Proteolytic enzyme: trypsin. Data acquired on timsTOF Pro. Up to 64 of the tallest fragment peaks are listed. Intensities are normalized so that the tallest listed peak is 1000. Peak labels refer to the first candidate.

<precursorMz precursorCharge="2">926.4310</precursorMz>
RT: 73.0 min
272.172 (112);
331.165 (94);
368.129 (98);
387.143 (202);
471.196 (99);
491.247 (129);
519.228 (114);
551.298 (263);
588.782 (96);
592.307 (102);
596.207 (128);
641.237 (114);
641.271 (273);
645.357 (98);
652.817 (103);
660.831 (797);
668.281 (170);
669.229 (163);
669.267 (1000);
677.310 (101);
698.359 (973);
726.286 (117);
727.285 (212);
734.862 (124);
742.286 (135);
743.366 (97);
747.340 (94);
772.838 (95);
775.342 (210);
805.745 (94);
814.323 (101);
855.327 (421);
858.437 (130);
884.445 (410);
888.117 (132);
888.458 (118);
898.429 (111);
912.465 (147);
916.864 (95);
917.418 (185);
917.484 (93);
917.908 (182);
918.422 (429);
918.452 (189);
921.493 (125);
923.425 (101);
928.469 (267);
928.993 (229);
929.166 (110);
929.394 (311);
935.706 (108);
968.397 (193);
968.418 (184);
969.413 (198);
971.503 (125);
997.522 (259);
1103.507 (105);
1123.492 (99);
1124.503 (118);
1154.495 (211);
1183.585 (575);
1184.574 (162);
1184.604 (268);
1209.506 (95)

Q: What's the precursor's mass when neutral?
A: 1850.847 Da, i.e. (m/z − 1.00728) × 2.

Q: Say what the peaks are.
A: 551.298 (y4); 698.359 (y5); 884.445 (y6); 997.522 (y7); 1183.585 (y9); 592.307 (y9²⁺); 660.831 (y10²⁺); 669.267 (b6); 726.286 (b7); 855.327 (b8); 968.418 (b9); 1154.495 (b10); 775.342 (b13²⁺); 641.271 (a6); 917.418 (prec-H2O²⁺); 917.908 (prec-NH3²⁺)

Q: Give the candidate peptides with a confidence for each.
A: (-17.03)-QADSFHGELWFFTQR
Reliability: 99%

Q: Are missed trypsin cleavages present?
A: No missed cleavages.

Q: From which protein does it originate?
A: General stress protein FMN-binding split barrel domain-containing protein (EDS130_LOCUS9559, A0A816C3M9, Adineta ricciae), residues 45 to 59; it is shared, with other genes numbering 11.

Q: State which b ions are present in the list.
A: b6, b7, b8, b9, b10 and b13.

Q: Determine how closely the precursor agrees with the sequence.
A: The error is +5.3 ppm, given a calculated m/z of 926.4261.